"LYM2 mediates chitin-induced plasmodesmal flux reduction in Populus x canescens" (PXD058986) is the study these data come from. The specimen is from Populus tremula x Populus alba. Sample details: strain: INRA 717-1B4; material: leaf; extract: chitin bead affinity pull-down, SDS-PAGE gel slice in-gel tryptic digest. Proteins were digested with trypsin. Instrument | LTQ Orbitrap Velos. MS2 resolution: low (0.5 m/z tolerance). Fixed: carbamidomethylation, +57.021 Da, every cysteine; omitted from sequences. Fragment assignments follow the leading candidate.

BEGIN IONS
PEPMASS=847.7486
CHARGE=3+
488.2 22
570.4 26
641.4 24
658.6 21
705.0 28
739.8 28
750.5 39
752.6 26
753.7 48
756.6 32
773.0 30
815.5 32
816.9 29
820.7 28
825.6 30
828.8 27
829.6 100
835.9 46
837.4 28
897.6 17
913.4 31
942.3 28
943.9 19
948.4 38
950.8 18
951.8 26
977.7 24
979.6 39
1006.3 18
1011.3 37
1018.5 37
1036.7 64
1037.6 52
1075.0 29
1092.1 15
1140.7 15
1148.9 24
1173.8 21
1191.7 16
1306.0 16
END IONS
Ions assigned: 750.5 -> y(6) | 979.6 -> y(9) +GAT | 1036.7 -> y(10) +G | 570.4 -> b(5) | 641.4 -> b(6) +A | 948.4 -> b(8) +FC | 1191.7 -> b(11) +GSV | 753.7 -> b(14)²⁺ +SNI | 1148.9 -> b(22)²⁺ | 942.3 -> y(18)-H2O²⁺ | 773.0 -> b(15)-H2O²⁺ | 1018.5 -> b(20)-H2O²⁺ or y(10)-H2O | 1037.6 -> y(10)+i
Interpretation: EIVDLAFCGSVSNIGGATFDELAR
Certainty: good
Also possible: n/a
PTMs: only the fixed ones
Chemical formula: C110H173N29O38S
Precursor mass error: +0.9 ppm
Intensity explained: 38%
Bonds covered: 8 of 23
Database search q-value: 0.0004
Precursor neutral mass: 2540.224 Da
Order not shown by the fragments: E1-L5, F7-C8, G9-V11, S12-I14, G16-T18, F19-L22, A23-R24